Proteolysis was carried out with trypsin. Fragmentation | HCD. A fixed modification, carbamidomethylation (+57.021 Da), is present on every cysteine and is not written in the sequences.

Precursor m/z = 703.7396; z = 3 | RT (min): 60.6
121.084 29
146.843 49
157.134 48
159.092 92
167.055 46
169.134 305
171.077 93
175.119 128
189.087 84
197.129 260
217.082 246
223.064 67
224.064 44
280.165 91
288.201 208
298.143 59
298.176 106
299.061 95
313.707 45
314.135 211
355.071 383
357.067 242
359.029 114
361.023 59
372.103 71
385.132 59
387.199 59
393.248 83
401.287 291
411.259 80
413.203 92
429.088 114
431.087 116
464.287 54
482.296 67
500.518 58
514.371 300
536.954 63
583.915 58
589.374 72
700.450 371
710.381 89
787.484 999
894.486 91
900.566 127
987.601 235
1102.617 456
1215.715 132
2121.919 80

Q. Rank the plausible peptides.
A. TDPVPVTIALDSLSWLLLR 99%

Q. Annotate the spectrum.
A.
159.092  immonium W
169.134  PV-CO internal
175.119  y1
189.087  a2
197.129  PV internal
217.082  b2
280.165  PVT-H2O internal
288.201  y2
298.176  PVT internal
314.135  b3
393.248  PVPV internal
401.287  y3
411.259  PVTI internal
413.203  b4
482.296  PVTIA internal
514.371  y4
700.450  y5
787.484  y6
894.486  b9
900.566  y7
987.601  y8
1102.617  y9
1215.715  y10

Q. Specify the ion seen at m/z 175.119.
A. At m/z 175.119: y1, corresponding to the last residue (R), charge 1+.

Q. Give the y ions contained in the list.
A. y1, y2, y3, y4, y5, y6, y7, y8, y9 and y10.